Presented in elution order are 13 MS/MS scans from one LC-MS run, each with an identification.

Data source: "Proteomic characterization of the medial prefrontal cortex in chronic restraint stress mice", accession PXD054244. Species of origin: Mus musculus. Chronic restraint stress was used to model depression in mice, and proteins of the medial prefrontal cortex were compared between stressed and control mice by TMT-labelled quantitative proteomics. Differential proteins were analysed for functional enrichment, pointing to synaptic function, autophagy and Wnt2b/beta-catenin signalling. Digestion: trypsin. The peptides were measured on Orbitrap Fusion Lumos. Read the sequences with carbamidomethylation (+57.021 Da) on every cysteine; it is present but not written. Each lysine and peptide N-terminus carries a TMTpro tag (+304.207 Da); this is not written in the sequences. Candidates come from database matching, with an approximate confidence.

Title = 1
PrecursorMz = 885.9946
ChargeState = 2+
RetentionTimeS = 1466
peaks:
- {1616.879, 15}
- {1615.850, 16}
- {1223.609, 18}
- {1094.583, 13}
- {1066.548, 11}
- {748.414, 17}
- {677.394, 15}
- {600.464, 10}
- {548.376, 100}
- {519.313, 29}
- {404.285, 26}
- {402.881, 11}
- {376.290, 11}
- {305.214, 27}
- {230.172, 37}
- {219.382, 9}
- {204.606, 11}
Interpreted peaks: {"305.214": "whole tag", "376.290": "a1", "404.285": "b1", "519.313": "b2", "548.376": "y2", "677.394": "b4", "748.414": "b5", "1094.583": "b9", "1223.609": "b10"}
Putative peptide: VDTGATGSTEPK
Probability: 90%
Close rivals: none close
PTMs: only the fixed ones; Cleavages seen: 6 of 11; Residues whose order the peaks leave open: T3-G4, T6-T9, P11-K12

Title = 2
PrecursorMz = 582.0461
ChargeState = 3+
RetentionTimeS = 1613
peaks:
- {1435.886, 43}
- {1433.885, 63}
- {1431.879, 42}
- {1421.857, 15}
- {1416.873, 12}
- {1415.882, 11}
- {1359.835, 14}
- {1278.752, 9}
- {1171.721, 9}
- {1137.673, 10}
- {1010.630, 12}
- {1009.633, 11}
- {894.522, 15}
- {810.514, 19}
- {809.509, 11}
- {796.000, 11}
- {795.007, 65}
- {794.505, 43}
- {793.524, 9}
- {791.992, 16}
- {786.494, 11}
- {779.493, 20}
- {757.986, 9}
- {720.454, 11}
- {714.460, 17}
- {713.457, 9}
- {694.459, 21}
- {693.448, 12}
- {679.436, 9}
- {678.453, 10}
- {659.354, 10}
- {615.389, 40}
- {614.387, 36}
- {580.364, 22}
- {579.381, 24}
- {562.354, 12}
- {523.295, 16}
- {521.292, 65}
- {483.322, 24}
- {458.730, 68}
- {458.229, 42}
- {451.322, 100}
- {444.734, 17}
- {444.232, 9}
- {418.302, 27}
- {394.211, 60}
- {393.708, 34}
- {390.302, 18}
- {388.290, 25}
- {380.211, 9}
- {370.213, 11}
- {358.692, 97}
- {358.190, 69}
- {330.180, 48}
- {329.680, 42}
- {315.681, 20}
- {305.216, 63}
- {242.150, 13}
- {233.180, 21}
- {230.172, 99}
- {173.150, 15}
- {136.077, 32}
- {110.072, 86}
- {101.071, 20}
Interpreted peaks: {"101.071": "imm(Q)", "305.216": "whole tag", "390.302": "a1", "418.302": "b1", "451.322": "y1", "483.322": "b3 2+", "562.354": "y2-NH3", "579.381": "y2", "678.453": "y3", "779.493": "y4", "894.522": "y5"}
Putative peptide: IKDTVQK
Probability: 90%
Close rivals: none close
PTMs: only the fixed ones; Cleavages seen: 6 of 6; Residues whose order the peaks leave open: none

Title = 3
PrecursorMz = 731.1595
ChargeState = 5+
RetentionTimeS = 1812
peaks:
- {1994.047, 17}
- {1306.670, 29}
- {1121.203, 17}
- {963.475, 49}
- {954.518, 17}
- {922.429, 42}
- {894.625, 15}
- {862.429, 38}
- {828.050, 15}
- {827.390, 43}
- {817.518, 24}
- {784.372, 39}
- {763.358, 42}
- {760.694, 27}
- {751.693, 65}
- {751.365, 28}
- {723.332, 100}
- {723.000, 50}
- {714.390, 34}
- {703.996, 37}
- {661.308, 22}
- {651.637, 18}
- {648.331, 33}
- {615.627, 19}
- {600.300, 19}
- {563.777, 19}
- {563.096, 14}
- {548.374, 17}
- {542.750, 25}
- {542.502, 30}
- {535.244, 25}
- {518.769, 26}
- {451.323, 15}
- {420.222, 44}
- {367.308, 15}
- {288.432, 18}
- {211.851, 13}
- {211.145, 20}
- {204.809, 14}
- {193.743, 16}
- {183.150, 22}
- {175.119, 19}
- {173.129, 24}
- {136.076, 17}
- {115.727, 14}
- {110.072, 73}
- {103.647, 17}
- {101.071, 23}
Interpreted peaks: {"101.071": "imm(Q)", "110.072": "imm(H)", "136.076": "imm(Y)", "175.119": "y1", "183.150": "internal-PL-CO", "211.145": "internal-PL", "420.222": "y4", "518.769": "b6 2+", "535.244": "y5", "600.300": "b7 2+", "648.331": "y6", "703.996": "b14 3+", "723.000": "b15 3+", "723.332": "b15 3+ M+1", "760.694": "b16 3+", "763.358": "y7", "784.372": "b17 3+", "862.429": "y8", "922.429": "b12 2+", "963.475": "y9"}
Putative peptide: RGDEHHYQCQVEHEGLAQPLTVDLDSSAR
Probability: 99%
Close rivals: none close
PTMs: only the fixed ones; Cleavages seen: 14 of 28; Residues whose order the peaks leave open: R1-H6, Q8-E12, H13-E14, Q18-L20, S26-A28

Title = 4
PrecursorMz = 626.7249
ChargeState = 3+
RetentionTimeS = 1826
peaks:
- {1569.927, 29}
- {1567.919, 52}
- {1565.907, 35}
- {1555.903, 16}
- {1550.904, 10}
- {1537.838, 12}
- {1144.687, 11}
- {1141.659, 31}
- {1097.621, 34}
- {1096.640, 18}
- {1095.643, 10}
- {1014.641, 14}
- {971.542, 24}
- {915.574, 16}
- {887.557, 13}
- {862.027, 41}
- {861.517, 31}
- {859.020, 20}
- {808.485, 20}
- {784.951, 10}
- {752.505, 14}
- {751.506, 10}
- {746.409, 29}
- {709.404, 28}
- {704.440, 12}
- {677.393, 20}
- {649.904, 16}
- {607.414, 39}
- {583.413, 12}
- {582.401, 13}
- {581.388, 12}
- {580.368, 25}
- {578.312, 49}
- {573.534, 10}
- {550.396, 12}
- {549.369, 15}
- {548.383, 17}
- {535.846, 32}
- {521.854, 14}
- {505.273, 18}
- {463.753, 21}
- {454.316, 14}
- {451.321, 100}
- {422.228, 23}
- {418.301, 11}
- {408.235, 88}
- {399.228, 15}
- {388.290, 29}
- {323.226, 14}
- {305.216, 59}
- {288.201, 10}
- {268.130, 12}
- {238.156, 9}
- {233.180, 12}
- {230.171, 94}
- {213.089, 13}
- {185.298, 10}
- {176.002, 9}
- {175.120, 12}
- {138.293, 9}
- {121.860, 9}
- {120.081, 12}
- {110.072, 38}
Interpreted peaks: {"305.216": "whole tag", "451.321": "y1", "454.316": "b3 2+", "535.846": "b4 2+", "580.368": "y2", "649.904": "b6 2+", "709.404": "y3", "808.485": "y4", "971.542": "y5", "1141.659": "y7"}
Putative peptide: KGLYVEEK
Probability: 99%
Close rivals: none close
PTMs: only the fixed ones; Cleavages seen: 6 of 7; Residues whose order the peaks leave open: G2-L3

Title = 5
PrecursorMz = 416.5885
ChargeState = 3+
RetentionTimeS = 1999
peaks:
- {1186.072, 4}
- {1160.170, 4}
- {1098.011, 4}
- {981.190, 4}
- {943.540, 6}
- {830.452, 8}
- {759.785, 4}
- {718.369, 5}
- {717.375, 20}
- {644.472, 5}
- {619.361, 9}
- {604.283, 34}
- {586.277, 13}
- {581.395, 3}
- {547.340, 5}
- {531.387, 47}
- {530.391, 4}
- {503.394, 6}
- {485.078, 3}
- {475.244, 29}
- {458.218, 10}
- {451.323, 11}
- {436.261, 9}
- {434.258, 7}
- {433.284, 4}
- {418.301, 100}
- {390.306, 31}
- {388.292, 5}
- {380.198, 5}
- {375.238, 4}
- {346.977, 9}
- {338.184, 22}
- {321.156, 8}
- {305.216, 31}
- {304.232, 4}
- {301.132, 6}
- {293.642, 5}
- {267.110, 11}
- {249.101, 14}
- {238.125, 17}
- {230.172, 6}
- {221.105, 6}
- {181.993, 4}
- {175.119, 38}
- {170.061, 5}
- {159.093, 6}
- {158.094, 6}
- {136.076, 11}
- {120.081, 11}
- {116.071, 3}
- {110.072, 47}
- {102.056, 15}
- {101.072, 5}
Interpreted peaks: {"102.056": "imm(E)", "110.072": "imm(H)", "136.076": "imm(Y)", "158.094": "y1-NH3", "175.119": "y1", "238.125": "y3 2+", "249.101": "internal-EH-H2O", "267.110": "internal-EH", "293.642": "y4-H2O 2+", "301.132": "internal-HY", "305.216": "whole tag", "321.156": "y2-NH3", "338.184": "y2", "380.198": "internal-LEH", "390.306": "a1", "418.301": "b1", "458.218": "y3-NH3", "475.244": "y3", "503.394": "a2", "531.387": "b2", "586.277": "y4-H2O", "604.283": "y4", "644.472": "b3", "717.375": "y5", "830.452": "y6"}
Putative peptide: LLLEHYR
Probability: 99%
Close rivals: none close
PTMs: only the fixed ones; Cleavages seen: 6 of 6; Residues whose order the peaks leave open: none

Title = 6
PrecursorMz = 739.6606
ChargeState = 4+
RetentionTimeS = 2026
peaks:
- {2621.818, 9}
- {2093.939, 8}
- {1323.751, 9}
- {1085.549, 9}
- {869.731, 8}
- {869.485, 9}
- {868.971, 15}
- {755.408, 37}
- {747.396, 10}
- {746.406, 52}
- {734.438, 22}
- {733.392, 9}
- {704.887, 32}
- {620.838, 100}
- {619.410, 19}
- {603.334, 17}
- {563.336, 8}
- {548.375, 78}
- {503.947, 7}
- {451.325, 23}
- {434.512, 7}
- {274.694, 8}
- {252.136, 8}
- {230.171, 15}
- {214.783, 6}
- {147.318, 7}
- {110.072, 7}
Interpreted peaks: {"274.694": "y2 2+", "451.325": "y1", "548.375": "y2", "619.410": "y3", "620.838": "b6 2+", "704.887": "b8 2+", "734.438": "y4", "746.406": "b9-H2O 2+", "755.408": "b9 2+", "868.971": "b11 2+"}
Putative peptide: GDKESDPATINAATEIDAPK
Probability: 90%
Close rivals: none close
PTMs: only the fixed ones; Cleavages seen: 8 of 19; Residues whose order the peaks leave open: G1-D6, P7-A8, I10-N11, A12-I16

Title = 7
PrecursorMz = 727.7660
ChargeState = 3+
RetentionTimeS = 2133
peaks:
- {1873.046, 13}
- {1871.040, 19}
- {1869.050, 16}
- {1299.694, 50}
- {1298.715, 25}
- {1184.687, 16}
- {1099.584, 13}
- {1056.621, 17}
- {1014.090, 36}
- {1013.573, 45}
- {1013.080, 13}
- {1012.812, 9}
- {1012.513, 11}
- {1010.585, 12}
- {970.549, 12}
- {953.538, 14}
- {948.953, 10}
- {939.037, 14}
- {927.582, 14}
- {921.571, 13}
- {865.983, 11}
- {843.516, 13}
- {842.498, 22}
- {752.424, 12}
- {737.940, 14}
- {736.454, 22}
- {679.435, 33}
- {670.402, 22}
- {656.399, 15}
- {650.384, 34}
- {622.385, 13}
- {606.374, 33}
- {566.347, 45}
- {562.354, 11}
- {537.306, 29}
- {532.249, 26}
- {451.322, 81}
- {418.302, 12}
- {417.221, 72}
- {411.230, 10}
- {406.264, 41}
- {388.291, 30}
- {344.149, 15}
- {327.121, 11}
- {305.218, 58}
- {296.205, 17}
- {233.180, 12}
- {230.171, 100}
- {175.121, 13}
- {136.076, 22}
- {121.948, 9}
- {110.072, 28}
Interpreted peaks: {"136.076": "imm(Y)", "305.218": "whole tag", "406.264": "b1", "451.322": "y1", "537.306": "b2", "566.347": "y2", "606.374": "b5 2+", "622.385": "a3", "650.384": "b3", "670.402": "b6 2+", "679.435": "y3", "842.498": "y4", "865.983": "b9 2+", "953.538": "y5-NH3", "970.549": "y5", "1099.584": "y6"}
Putative peptide: TMLKEQYIDK
Probability: 99%
Close rivals: none close
PTMs: only the fixed ones; Cleavages seen: 9 of 9; Residues whose order the peaks leave open: none

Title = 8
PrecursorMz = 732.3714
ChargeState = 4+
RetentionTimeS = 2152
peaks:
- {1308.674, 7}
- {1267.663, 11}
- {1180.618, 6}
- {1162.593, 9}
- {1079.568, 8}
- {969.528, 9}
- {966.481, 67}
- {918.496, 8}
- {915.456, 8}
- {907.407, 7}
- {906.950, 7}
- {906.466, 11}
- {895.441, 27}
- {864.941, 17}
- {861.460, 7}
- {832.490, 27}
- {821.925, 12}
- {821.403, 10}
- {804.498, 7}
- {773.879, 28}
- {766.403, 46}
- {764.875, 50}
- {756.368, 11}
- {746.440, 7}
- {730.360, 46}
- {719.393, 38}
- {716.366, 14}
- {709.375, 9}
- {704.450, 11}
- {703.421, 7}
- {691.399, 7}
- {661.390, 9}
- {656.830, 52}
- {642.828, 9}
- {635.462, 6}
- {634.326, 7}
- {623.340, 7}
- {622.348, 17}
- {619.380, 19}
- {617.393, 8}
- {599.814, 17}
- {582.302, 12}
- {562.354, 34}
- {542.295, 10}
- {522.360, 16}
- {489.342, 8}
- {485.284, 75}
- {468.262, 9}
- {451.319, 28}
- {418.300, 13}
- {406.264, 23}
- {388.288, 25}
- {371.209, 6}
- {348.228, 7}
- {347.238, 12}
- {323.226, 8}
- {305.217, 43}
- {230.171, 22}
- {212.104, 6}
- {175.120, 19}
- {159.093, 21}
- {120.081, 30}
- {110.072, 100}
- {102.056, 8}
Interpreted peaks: {"102.056": "imm(E)", "110.072": "imm(H)", "120.081": "imm(F)", "175.120": "y1", "212.104": "internal-PN", "305.217": "whole tag", "371.209": "y3-NH3", "406.264": "b1", "468.262": "y4-NH3", "485.284": "y4", "542.295": "b7 2+", "562.354": "a3", "582.302": "y11-NH3 2+", "599.814": "b8 2+", "622.348": "y5", "634.326": "y12 2+", "656.830": "b9 2+", "691.399": "a4", "709.375": "y6", "719.393": "b4", "730.360": "b10 2+", "764.875": "b11-H2O 2+", "766.403": "y7", "773.879": "b11 2+", "832.490": "b5", "864.941": "y16 2+", "895.441": "y8", "915.456": "b14-H2O 2+", "966.481": "y9", "969.528": "b6", "1079.568": "y10", "1162.593": "y11-H2O", "1180.618": "y11", "1267.663": "y12"}
Putative peptide: TPSELHNDNFSLSTIAEGSHPNVR
Probability: 99%
Close rivals: none close
PTMs: only the fixed ones; Cleavages seen: 19 of 23; Residues whose order the peaks leave open: P2-E4, P21-V23

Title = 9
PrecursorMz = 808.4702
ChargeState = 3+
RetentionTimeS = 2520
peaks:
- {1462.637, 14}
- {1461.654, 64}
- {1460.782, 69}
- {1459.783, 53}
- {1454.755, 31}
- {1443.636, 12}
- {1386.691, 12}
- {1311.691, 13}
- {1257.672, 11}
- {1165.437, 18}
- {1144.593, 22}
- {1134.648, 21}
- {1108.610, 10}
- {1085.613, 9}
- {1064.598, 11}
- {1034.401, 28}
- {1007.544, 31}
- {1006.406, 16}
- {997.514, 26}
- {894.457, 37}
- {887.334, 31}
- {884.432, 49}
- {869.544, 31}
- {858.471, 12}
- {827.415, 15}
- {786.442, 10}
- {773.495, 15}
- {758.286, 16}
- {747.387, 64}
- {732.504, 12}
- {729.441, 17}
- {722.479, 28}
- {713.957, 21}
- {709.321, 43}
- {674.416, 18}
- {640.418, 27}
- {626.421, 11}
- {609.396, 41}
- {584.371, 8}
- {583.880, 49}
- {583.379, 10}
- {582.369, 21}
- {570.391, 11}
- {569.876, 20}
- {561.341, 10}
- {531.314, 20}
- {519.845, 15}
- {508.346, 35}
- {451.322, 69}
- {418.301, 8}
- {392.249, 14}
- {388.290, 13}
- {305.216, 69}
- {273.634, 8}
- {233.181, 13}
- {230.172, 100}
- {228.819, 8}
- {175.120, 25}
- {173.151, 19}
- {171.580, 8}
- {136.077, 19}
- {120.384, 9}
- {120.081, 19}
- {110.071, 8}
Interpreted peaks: {"120.081": "imm(F)", "136.077": "imm(Y)", "175.120": "y1", "305.216": "whole tag", "519.845": "b4 2+", "583.880": "b5 2+", "640.418": "b6 2+", "713.957": "b7 2+", "827.415": "y6", "884.432": "y7", "997.514": "y8", "1144.593": "y9", "1257.672": "y10", "1454.755": "y12-H2O"}
Putative peptide: KITSQIFIGPTYYQR
Probability: 99%
Close rivals: none close
PTMs: only the fixed ones; Cleavages seen: 7 of 14; Residues whose order the peaks leave open: K1-S4, P10-Q14

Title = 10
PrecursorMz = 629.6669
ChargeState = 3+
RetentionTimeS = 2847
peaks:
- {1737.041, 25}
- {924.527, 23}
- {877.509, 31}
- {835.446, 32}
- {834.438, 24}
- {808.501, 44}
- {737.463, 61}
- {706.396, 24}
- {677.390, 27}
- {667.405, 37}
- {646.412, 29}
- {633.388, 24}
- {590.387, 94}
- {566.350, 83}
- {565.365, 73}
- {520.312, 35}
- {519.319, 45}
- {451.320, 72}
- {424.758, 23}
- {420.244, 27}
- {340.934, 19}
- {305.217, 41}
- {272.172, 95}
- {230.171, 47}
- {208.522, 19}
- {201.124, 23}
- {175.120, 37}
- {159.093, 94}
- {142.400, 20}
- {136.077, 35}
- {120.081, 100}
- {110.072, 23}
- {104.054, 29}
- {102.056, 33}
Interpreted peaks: {"102.056": "imm(E)", "104.054": "imm(M)", "159.093": "imm(W)", "305.217": "whole tag", "420.244": "b1", "451.320": "y1", "519.319": "b2", "565.365": "y2", "677.390": "a3", "834.438": "b4", "924.527": "y5"}
Putative peptide: DVWEEMDINK
Probability: 99%
Close rivals: none close
PTMs: only the fixed ones; Cleavages seen: 6 of 9; Residues whose order the peaks leave open: W3-E4, M6-I8

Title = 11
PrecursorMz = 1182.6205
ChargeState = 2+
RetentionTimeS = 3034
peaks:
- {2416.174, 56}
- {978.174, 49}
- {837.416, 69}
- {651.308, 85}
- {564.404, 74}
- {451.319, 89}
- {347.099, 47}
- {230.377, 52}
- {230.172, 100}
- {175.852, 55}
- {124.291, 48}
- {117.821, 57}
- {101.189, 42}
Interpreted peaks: {"451.319": "y1", "564.404": "y2", "651.308": "b3", "837.416": "b5"}
Putative peptide: GECVSVESFISGEDIK
Probability: 90%
Close rivals: none close
PTMs: only the fixed ones; Cleavages seen: 4 of 15; Residues whose order the peaks leave open: G1-C3, V4-S5, V6-D14

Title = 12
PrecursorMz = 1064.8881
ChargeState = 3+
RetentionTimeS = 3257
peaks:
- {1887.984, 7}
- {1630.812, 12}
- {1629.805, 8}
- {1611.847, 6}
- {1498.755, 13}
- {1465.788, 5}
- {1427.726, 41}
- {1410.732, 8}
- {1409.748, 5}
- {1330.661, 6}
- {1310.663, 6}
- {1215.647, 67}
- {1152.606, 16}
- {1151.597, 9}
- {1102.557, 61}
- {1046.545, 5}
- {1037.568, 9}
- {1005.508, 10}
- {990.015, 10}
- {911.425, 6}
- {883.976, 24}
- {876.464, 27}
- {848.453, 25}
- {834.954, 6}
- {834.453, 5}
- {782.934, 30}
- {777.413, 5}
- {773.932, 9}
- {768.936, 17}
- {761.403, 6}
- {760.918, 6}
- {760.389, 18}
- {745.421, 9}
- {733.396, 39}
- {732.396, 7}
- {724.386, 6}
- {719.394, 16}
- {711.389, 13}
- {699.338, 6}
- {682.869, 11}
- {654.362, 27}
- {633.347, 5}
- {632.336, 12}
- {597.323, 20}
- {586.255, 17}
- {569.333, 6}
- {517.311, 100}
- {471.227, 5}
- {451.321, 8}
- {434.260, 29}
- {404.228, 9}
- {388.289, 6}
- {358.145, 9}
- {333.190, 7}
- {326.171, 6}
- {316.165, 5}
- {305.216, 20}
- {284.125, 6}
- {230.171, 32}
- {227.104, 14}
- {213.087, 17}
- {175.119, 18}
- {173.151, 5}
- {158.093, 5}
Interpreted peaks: {"158.093": "y1-NH3", "175.119": "y1", "213.087": "internal-PD", "227.104": "internal-PE", "284.125": "internal-APD", "305.216": "whole tag", "316.165": "y3-NH3", "326.171": "internal-PDL", "333.190": "y3", "358.145": "internal-PEM", "404.228": "y4", "434.260": "b1", "471.227": "internal-LPEM", "517.311": "y5", "569.333": "a2", "586.255": "internal-PEMLD", "597.323": "b2", "632.336": "y6", "699.338": "internal-PEMLDL", "724.386": "b7-NH3 2+", "732.396": "a3", "745.421": "y7", "760.389": "b3", "773.932": "b8-NH3 2+", "876.464": "y8", "1005.508": "y9", "1102.557": "y10", "1215.647": "y11", "1330.661": "y12", "1427.726": "y13", "1498.755": "y14", "1629.805": "y15", "1630.812": "y15 M+1"}
Putative peptide: EYYKNGTVMAPDLPEMLDLAGTR
Probability: 90%
Close rivals: none close
PTMs: only the fixed ones; Cleavages seen: 17 of 22; Residues whose order the peaks leave open: K4-V8, G21-T22

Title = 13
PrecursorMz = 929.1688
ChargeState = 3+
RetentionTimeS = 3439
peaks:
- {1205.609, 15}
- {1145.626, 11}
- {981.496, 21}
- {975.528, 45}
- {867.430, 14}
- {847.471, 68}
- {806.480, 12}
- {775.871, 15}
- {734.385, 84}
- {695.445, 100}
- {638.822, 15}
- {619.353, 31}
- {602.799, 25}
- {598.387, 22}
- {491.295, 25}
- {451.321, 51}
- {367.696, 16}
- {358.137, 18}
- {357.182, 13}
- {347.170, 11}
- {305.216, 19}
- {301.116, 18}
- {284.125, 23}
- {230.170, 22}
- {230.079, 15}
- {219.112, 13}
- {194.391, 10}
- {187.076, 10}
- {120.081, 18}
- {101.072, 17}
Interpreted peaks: {"101.072": "imm(Q)", "120.081": "imm(F)", "219.112": "internal-FA", "230.079": "internal-ND", "301.116": "internal-NDA", "305.216": "whole tag", "347.170": "internal-AQF", "358.137": "internal-QND", "451.321": "y1", "491.295": "b1", "598.387": "y2", "619.353": "b2", "695.445": "y3", "734.385": "b3", "806.480": "y4-H2O", "847.471": "b4", "975.528": "b5"}
Putative peptide: WQDIQNDAQFAIINEPFK
Probability: 90%
Close rivals: none close
PTMs: only the fixed ones; Cleavages seen: 8 of 17; Residues whose order the peaks leave open: N6-E15